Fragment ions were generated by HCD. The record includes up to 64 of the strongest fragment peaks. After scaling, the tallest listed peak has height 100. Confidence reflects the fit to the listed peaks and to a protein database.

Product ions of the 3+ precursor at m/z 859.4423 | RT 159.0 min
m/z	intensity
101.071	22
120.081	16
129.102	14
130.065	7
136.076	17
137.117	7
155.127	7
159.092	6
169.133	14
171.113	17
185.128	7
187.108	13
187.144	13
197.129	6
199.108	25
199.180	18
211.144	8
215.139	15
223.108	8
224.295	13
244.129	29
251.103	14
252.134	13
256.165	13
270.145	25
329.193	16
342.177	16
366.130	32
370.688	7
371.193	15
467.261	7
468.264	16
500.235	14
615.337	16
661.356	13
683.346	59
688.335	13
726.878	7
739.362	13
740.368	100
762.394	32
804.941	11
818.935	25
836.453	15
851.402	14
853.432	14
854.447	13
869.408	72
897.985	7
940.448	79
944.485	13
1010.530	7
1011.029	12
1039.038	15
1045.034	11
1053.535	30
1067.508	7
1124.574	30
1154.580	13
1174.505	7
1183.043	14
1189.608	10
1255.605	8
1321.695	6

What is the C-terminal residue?
Arginine, R.

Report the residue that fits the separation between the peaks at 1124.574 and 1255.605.
The gap comes to 131.031. The residue that fits is methionine (M), residue mass 131.040.

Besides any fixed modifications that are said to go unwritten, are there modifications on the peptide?
None to report.

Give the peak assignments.
169.13 (int. PV-CO); 171.11 (a2); 185.13 (int. AL); 197.13 (int. PV); 199.11 (b2); 252.13 (b3-H2O); 256.17 (int. ALA); 270.15 (b3); 329.19 (y3); 342.18 (y7++); 370.69 (y8++); 371.19 (b4); 500.24 (b5); 661.36 (b13++); 683.35 (y7); 726.88 (b14++); 740.37 (y8); 762.39 (b15++); 818.94 (b16++); 851.40 (y9-H2O); 853.43 (prec-H2O+++); 854.45 (b17++); 869.41 (y9); 940.45 (y10); 1010.53 (y20++); 1011.03 (y20++ M+1); 1039.04 (y21++); 1053.54 (y11); 1124.57 (y12); 1189.61 (y24++); 1255.61 (y13); 1321.70 (b13)

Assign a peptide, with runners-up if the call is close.
* PTATEGPETKPVLMALAEGPGAEGPR	99%

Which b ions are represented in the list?
b2, b3, b4, b5, b13, b14, b15, b16 and b17.

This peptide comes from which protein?
Transcription intermediary factor 1-beta (TRIM28, Q13263), residues 566 to 591.